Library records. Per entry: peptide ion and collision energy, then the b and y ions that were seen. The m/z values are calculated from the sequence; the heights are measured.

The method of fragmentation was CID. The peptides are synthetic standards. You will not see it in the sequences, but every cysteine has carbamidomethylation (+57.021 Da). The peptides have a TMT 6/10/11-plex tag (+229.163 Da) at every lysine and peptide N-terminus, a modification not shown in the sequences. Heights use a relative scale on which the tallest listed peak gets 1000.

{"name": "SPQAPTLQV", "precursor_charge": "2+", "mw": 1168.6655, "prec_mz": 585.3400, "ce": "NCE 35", "moz": [246.1448, 317.2022, 359.2289, 414.2550, 542.3136, 557.3293, 613.3507, 628.3665, 710.4034, 756.4250, 811.4511, 853.4778, 924.5352], "int": [240, 80, 40, 10, 270, 660, 1000, 120, 10, 20, 170, 80, 710], "ion": ["y2", "b1", "y3", "b2", "b3", "y5", "b4", "y6", "b5", "y7", "b6", "y8", "b7"]}

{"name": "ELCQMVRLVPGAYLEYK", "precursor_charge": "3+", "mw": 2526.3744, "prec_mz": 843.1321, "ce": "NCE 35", "moz": [359.2128, 376.2757, 472.2969, 472.7682, 539.3391, 573.8017, 585.3239, 630.3438, 632.3275, 634.8580, 668.3817, 679.8779, 691.4001, 728.4043, 756.9150, 760.3861, 769.4506, 781.4657, 792.4336, 818.9849, 873.9653, 884.5051, 891.4266, 930.5073, 944.5291, 948.5344, 990.4950, 995.0286, 1015.5662, 1028.5497, 1072.5876, 1076.5603, 1085.0917, 1146.5961, 1169.6404, 1259.6802, 1268.7089, 1358.7485, 1381.7928, 1455.8014, 1583.8599], "int": [89, 178, 56, 22, 322, 311, 167, 344, 56, 11, 256, 1000, 11, 56, 67, 122, 78, 167, 233, 67, 133, 56, 122, 189, 100, 67, 78, 500, 56, 156, 78, 133, 378, 11, 656, 22, 56, 211, 44, 11, 22], "ion": ["b1", "y1", "b2", "y5++", "y2", "b7++", "y8++", "b8++", "b3", "y9++", "y3", "b9++", "y10++", "b10++", "b11++", "b4", "y11++", "y4", "b12++", "y12++", "b13++", "y13++", "b5", "b14++", "y5", "y14++", "b6", "b15++", "y6", "y15++", "y7", "b16++", "y16++", "b7", "y8", "b8", "y9", "b9", "y10", "b10", "b12"]}

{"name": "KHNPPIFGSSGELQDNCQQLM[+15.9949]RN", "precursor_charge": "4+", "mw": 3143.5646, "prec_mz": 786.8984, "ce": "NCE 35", "moz": [289.1619, 403.2029, 419.7686, 436.1973, 468.2950, 479.6187, 483.2182, 540.2397, 549.2814, 570.6507, 573.3634, 587.4281, 597.7532, 608.3454, 646.8976, 651.0316, 661.7824, 675.4083, 677.3399, 689.3739, 718.3245, 724.4870, 727.3882, 762.4404, 790.9511, 805.3985, 811.3565, 823.4180, 838.5300, 854.8725, 855.4724, 866.1041, 898.3885, 903.7988, 912.0144, 952.8106, 965.4291, 976.0437, 1004.8443, 1033.5573, 1079.4720, 1090.5786, 1170.5940, 1194.4990, 1234.6233, 1322.5576], "int": [80, 10, 60, 130, 10, 10, 40, 30, 150, 210, 90, 30, 20, 240, 70, 300, 60, 20, 130, 290, 100, 20, 100, 50, 30, 70, 20, 330, 20, 60, 500, 870, 120, 1000, 280, 880, 60, 230, 80, 150, 50, 100, 40, 80, 20, 30], "ion": ["y2", "y6++", "b3++", "y3", "b4++", "b9+++", "y7++", "y8++", "y4", "b12+++", "b6++", "b1", "y9++", "b13+++", "b7++", "b14+++", "y10++", "b8++", "y5", "b15+++", "y11++", "b2", "b16+++", "b10++", "b11++", "y6", "y13++", "b18+++", "b3", "y14++", "b12++", "b19+++", "y15++", "b20+++", "b13++", "b21+++", "y7", "b14++", "b22+++", "b15++", "y8", "b16++", "b17++", "y9", "b18++", "y10"]}

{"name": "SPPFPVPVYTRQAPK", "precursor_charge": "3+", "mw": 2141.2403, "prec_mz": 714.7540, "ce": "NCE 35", "moz": [317.2022, 376.2757, 473.3285, 544.3656, 546.8218, 644.8824, 658.3762, 672.4242, 694.4166, 735.9189, 742.9430, 799.9482, 816.4772, 835.4668, 854.4974, 865.0035, 883.9932, 913.5300, 1050.6185, 1288.7574, 1484.8787], "int": [130, 30, 120, 30, 20, 210, 100, 40, 50, 30, 300, 20, 60, 70, 80, 180, 10, 1000, 20, 60, 20], "ion": ["b1", "y1", "y2", "y3", "y7++", "y9++", "b4", "y4", "y10++", "b11++", "y11++", "b12++", "y12++", "b13++", "b6", "y13++", "b14++", "y14++", "b8", "y9", "y11"]}

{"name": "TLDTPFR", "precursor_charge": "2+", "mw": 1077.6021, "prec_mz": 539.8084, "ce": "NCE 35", "moz": [175.1190, 331.2179, 419.2401, 444.3019, 520.2878, 559.3289, 635.3148, 660.3766, 748.3988, 904.4977], "int": [30, 30, 20, 30, 990, 1000, 20, 110, 20, 60], "ion": ["y1", "b1", "y3", "b2", "y4", "b3", "y5", "b4", "y6", "b6"]}

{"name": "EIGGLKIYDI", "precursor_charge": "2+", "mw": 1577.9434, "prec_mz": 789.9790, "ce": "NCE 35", "moz": [359.2128, 472.2969, 529.3184, 585.3865, 586.3398, 610.8762, 666.9182, 699.4238, 724.4317, 880.5341, 1050.6396, 1107.6611, 1220.7452], "int": [60, 40, 140, 110, 50, 150, 360, 20, 1000, 30, 20, 70, 60], "ion": ["b1", "b2", "b3", "b7++", "b4", "y9++", "b8++", "b5", "b9++", "y5", "y7", "y8", "y9"]}

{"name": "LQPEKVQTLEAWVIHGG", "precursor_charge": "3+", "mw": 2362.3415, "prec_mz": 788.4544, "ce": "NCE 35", "moz": [270.1197, 343.2543, 383.2037, 471.3128, 482.2722, 527.8367, 577.3709, 641.4002, 668.3515, 691.9240, 697.4082, 739.3886, 748.4661, 812.9874, 833.9775, 848.5059, 868.4312, 941.5456, 947.0252, 981.5153, 991.0798, 1011.0545, 1047.6218, 1082.5629, 1153.7345], "int": [80, 40, 30, 40, 10, 30, 30, 80, 20, 50, 30, 60, 110, 230, 20, 690, 10, 640, 50, 20, 1000, 20, 740, 10, 10], "ion": ["y3", "b1", "y4", "b2", "y5", "b5++", "b6++", "b7++", "y6", "b8++", "b4", "y7", "b9++", "b10++", "y13++", "b11++", "y8", "b12++", "y15++", "y9", "b13++", "y16++", "b14++", "y10", "b6"]}

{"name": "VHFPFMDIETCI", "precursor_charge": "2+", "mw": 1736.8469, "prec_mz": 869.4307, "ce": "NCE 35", "moz": [292.1326, 329.2386, 393.1802, 466.2975, 494.7675, 522.2228, 613.3660, 635.3069, 673.3442, 710.4187, 723.8681, 750.3339, 803.8834, 857.4871, 881.3743, 988.5276, 1103.5546, 1125.4955, 1216.6387, 1272.5640, 1345.6812, 1409.6228, 1446.7289], "int": [162, 132, 221, 323, 88, 59, 838, 103, 29, 74, 1000, 279, 412, 162, 29, 338, 603, 427, 676, 118, 750, 44, 221], "ion": ["y2", "b1", "y3", "b2", "b6++", "y4", "b3", "y5", "b9++", "b4", "b10++", "y6", "b11++", "b5", "y7", "b6", "b7", "y9", "b8", "y10", "b9", "y11", "b10"]}

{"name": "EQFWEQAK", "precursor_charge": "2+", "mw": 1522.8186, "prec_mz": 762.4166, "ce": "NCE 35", "moz": [359.2128, 376.2757, 445.7503, 447.3128, 487.2714, 575.3714, 634.3398, 704.4140, 820.4191, 890.4933, 949.4617, 1037.5618, 1077.5203, 1148.5574, 1165.6204], "int": [560, 680, 10, 490, 690, 840, 730, 730, 560, 1000, 970, 710, 570, 760, 570], "ion": ["b1", "y1", "y5++", "y2", "b2", "y3", "b3", "y4", "b4", "y5", "b5", "y6", "b6", "b7", "y7"]}

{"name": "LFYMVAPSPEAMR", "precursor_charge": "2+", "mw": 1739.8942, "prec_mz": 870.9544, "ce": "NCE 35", "moz": [306.1594, 343.2543, 377.1966, 490.3227, 544.7650, 603.2919, 626.2966, 653.3860, 690.3239, 784.4265, 787.3767, 858.4138, 883.4949, 954.5320, 957.4822, 1051.5848, 1088.5227, 1138.6168, 1251.5861, 1364.7122, 1398.6544, 1435.7493, 1566.7898], "int": [10, 370, 180, 480, 20, 130, 30, 630, 60, 830, 1000, 660, 650, 990, 500, 10, 540, 150, 570, 180, 670, 40, 70], "ion": ["y2", "b1", "y3", "b2", "y10++", "y5", "y11++", "b3", "y6", "b4", "y7", "y8", "b5", "b6", "y9", "b7", "y10", "b8", "y11", "b10", "y12", "b11", "b12"]}

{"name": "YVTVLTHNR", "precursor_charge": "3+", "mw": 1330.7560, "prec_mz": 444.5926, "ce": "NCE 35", "moz": [175.1190, 213.6140, 264.1379, 289.1619, 320.6799, 370.2141, 393.2336, 420.7379, 426.2208, 470.2722, 492.3019, 522.3080, 527.2685, 579.3295, 593.3496, 640.3525, 692.4180, 739.4210, 805.5021, 906.5498], "int": [100, 220, 220, 190, 460, 130, 30, 40, 550, 20, 110, 70, 1000, 80, 380, 420, 820, 40, 170, 50], "ion": ["y1", "y3++", "y4++", "y2", "y5++", "y6++", "b1", "y7++", "y3", "y8++", "b2", "b7++", "y4", "b8++", "b3", "y5", "b4", "y6", "b5", "b6"]}

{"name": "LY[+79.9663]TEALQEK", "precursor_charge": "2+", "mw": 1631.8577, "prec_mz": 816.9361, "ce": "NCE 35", "moz": [343.2543, 376.2757, 505.3183, 586.2839, 633.3769, 645.8126, 687.3316, 746.4610, 887.4113, 946.5406, 1000.4954, 1047.5884, 1128.5540, 1257.5966, 1290.6180], "int": [360, 970, 810, 400, 960, 20, 250, 810, 720, 310, 1000, 540, 730, 730, 480], "ion": ["b1", "y1", "y2", "b2", "y3", "y8++", "b3", "y4", "b5", "y6", "b6", "y7", "b7", "b8", "y8"]}

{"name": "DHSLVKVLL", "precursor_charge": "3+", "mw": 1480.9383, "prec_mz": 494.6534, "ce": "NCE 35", "moz": [245.1860, 285.1477, 341.6897, 391.2239, 457.3360, 482.2561, 569.2881, 619.3871, 701.5123, 800.5807], "int": [100, 200, 500, 400, 300, 200, 1000, 800, 300, 200], "ion": ["y2", "b3++", "b4++", "b5++", "y6++", "b2", "b3", "b7++", "y4", "y5"]}

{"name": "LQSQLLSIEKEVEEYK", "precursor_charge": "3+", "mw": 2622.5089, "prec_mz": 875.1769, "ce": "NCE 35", "moz": [343.2543, 376.2757, 471.3128, 513.2712, 539.3391, 558.3448, 668.3817, 686.4034, 691.9002, 756.4215, 797.4243, 799.4875, 812.9636, 856.4796, 864.5190, 896.4927, 912.5716, 914.0532, 969.5636, 978.5745, 999.6036, 1025.5353, 1033.5929, 1043.0958, 1077.1089, 1112.6876, 1124.6274, 1141.1382, 1241.7302, 1382.7932, 1511.8357, 1598.9882, 1624.9198, 1711.9518, 1728.0308, 1825.0359, 1827.0991, 1938.1200, 1956.1417], "int": [210, 220, 220, 10, 570, 100, 510, 300, 850, 310, 480, 690, 160, 380, 520, 400, 520, 700, 190, 520, 180, 290, 180, 1000, 670, 70, 420, 390, 320, 70, 100, 20, 30, 60, 20, 10, 10, 20, 20], "ion": ["b1", "y1", "b2", "y6++", "y2", "b3", "y3", "b4", "y7++", "y8++", "y4", "b5", "y9++", "y10++", "b11++", "y5", "b6", "b12++", "y12++", "b13++", "b7", "y6", "y13++", "b14++", "y14++", "b8", "b15++", "y15++", "b9", "y7", "y8", "b10", "y9", "y10", "b11", "y11", "b12", "y12", "b13"]}